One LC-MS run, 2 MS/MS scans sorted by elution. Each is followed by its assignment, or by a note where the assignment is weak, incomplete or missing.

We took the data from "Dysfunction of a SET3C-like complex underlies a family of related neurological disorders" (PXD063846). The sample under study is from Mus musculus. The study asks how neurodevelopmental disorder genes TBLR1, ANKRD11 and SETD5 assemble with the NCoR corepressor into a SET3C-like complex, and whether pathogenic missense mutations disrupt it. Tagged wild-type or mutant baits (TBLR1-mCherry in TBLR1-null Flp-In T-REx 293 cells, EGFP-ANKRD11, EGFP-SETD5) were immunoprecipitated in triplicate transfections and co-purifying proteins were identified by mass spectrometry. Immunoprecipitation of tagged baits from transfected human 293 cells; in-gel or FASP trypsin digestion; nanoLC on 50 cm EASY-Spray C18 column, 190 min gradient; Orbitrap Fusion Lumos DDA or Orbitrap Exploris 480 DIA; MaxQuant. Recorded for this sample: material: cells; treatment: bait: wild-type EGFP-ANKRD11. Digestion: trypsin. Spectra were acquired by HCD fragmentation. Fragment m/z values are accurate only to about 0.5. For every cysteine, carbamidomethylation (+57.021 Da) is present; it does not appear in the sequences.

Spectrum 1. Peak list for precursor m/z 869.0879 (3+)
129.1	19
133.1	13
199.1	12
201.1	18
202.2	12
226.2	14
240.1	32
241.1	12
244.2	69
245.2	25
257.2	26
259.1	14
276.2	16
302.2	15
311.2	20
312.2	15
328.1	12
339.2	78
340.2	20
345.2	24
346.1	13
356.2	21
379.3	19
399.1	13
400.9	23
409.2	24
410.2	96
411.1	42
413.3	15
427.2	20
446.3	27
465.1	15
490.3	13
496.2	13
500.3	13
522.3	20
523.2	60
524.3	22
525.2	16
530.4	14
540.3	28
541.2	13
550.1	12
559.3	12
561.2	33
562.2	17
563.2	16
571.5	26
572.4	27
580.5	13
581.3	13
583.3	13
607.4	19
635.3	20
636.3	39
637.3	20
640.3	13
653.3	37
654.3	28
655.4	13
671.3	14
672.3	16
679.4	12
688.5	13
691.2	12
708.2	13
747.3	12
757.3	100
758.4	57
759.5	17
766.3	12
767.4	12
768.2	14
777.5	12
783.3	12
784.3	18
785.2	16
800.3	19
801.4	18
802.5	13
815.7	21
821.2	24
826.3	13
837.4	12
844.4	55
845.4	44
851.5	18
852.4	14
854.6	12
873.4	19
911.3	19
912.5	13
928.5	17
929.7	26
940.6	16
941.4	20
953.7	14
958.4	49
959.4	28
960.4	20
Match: QQVALLMQM[Oxidation]TAEESANSPVDTTPK - likely, 75%; QQVALLM[Oxidation]QMTAEESANSPVDTTPK - unlikely, 25%
Positional isomers that this scan does not fully resolve.
Measured neutral mass: 2604.242 Da
Assignments for the leading candidate:
| m/z | ion |
|---|---|
| 757.3 | y7 |
| 410.2 | b4-NH3 |
| 244.2 | y2 |
| 523.2 | b5-NH3 |
| 758.4 | y7 isotope |
| 844.4 | y8 |
| 958.4 | y9 |
| 636.3 | b6-NH3 |
| 653.3 | b6 |
| 561.2 | y5 |
| 540.3 | b5 |
| 959.4 | y9 isotope |
| 446.3 | y4 |
| 257.2 | b2 |
| 345.2 | y3 |
| 409.2 | b4-H2O |
| 524.3 | b5-NH3 isotope |
| 356.2 | b3 |
| 941.4 | y9-NH3 |
| 427.2 | b4 |
| 635.3 | b6-H2O |
| 637.3 | b6-NH3 isotope |
| 522.3 | b5-H2O |
| 911.3 | y17²⁺ |
| 784.3 | b7 |
| 826.3 | y8-H2O |
| 541.2 | b5 isotope |

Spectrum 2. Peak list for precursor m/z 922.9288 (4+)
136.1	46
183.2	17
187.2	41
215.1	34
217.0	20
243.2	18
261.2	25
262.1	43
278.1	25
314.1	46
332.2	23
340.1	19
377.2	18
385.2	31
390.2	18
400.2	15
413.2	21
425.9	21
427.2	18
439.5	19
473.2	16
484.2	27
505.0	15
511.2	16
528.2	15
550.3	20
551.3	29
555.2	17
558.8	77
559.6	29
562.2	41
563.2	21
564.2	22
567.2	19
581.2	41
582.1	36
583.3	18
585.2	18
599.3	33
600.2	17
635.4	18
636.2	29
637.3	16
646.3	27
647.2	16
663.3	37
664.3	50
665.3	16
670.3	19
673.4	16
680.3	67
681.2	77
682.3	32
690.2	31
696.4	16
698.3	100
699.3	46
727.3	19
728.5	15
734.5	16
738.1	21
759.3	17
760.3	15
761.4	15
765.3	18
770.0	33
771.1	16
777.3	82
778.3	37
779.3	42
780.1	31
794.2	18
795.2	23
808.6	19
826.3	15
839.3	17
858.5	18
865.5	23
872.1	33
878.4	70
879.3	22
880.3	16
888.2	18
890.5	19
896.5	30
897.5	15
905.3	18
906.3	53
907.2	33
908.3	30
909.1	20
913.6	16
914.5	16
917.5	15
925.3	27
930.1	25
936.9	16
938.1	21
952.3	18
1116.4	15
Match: TIANQAVPFSACTMLLDSEVYNM[Oxidation]PLESQGDENK - possible, 55%; TIANQAVPFSACTM[Oxidation]LLDSEVYNMPLESQGDENK - unlikely, 35%
Positional isomers that this scan does not fully resolve.
Measured neutral mass: 3687.686 Da
Assignments for the leading candidate:
| m/z | ion |
|---|---|
| 698.3 | b7 |
| 777.3 | y7 |
| 558.8 | y10²⁺ |
| 680.3 | b7-H2O |
| 906.3 | y8 |
| 699.3 | b7 isotope |
| 136.1 | Imm-Y |
| 187.2 | a2 |
| 562.2 | y5 |
| 778.3 | y7 isotope |
| 215.1 | b2 |
| 599.3 | b6 |
| 907.2 | y8 isotope |
| 690.2 | y6 |
| 261.2 | y2 |
| 243.2 | y2-H2O |
| 390.2 | y3 |
| 600.2 | b6 isotope |
| 759.3 | y7-H2O |
| 511.2 | b5-NH3 |
| 1116.4 | y10 |
| 917.5 | b17²⁺ |
| 528.2 | b5 |
| 505.0 | y4 |
| 400.2 | b4 |